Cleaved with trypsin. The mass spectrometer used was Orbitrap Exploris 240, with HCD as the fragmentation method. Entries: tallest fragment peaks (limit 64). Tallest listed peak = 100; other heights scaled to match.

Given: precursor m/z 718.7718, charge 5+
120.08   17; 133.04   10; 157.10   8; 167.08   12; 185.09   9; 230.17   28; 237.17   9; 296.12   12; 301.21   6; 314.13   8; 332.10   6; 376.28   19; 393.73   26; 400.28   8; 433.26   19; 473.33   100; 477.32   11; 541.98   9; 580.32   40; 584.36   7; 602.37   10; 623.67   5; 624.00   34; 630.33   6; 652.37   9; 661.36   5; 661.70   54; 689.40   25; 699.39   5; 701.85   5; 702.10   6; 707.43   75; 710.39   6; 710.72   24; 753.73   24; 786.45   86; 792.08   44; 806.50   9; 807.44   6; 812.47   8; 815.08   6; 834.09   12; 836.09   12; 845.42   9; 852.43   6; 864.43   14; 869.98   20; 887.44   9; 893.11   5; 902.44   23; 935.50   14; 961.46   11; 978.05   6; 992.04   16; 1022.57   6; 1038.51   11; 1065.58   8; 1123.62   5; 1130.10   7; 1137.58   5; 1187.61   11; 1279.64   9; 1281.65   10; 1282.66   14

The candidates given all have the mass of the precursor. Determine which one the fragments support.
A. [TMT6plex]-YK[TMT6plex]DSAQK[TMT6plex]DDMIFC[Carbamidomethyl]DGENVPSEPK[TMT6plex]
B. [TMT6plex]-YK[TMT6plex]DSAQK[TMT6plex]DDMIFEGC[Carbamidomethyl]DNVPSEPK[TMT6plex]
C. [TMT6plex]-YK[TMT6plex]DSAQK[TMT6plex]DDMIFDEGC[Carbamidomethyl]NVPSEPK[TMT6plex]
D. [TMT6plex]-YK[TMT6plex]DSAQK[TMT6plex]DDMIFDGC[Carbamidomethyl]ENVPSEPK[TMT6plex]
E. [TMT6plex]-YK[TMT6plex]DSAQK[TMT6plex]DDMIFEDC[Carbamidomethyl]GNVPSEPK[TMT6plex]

The answer is E.

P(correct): 99%
What each peak is:
mz,ion
120.08,F immonium
133.04,C(cam) immonium
157.10,internal PS-CO
167.08,internal PS-H2O
185.09,internal PS
230.17,whole tag
237.17,y2²⁺
296.12,internal PSE-H2O
314.13,internal PSE
332.10,internal C[Carbamidomethyl]GN
376.28,y1
393.73,y5²⁺
433.26,b3²⁺
473.33,y2
541.98,b8³⁺
580.32,b9³⁺
584.36,y3-H2O
602.37,y3
624.00,b10³⁺
661.70,b11³⁺
689.40,y4
710.72,b12³⁺
753.73,b13³⁺
786.45,y5
792.08,b14³⁺
812.47,b8²⁺
845.42,b15³⁺
864.43,b16³⁺
869.98,b9²⁺
902.44,b17³⁺
935.50,b10²⁺
992.04,b11²⁺
1065.58,b12²⁺
1130.10,b13²⁺
1187.61,b14²⁺